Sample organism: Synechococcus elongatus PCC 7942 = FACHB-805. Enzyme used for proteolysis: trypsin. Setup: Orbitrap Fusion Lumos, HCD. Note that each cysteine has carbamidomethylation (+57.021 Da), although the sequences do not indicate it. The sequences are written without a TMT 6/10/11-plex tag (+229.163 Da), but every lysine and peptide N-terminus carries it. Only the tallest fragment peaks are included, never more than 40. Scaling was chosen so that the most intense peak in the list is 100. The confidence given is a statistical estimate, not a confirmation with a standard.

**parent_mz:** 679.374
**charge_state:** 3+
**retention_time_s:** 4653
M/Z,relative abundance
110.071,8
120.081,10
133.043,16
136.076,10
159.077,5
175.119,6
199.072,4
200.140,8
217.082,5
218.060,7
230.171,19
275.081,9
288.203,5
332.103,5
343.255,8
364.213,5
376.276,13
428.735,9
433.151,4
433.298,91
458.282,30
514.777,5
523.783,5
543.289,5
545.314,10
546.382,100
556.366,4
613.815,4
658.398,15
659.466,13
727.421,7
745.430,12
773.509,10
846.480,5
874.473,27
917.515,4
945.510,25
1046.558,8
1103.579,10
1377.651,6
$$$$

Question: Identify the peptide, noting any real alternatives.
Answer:
#1 LN(deam)SLSEATGCNILGK (0.99)

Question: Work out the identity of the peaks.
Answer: y1 376.28, y2 433.30, y3 546.38, y4 659.47, y5 773.51, b1 343.26, b2 458.28, b3 545.31, b4 658.40, b5 745.43, b6 874.47, b7 945.51, b8 1046.56, b9 1103.58, b11 1377.65, b5-H2O 727.42, a6 846.48, a7 917.52, int. TG 159.08, int. SE-H2O 199.07, int. SE 217.08, int. GC 218.06, int. CN 275.08, int. GCN 332.10, int. TGCN 433.15, immonium C(cam) 133.04, cleaved tag 230.17

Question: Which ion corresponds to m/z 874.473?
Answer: The peak at m/z 874.473 is b6: the first 6 residues (LNSLSE), charge 1+.

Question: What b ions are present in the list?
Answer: b1, b2, b3, b4, b5, b6, b7, b8, b9 and b11.

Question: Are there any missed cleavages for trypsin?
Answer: No, none.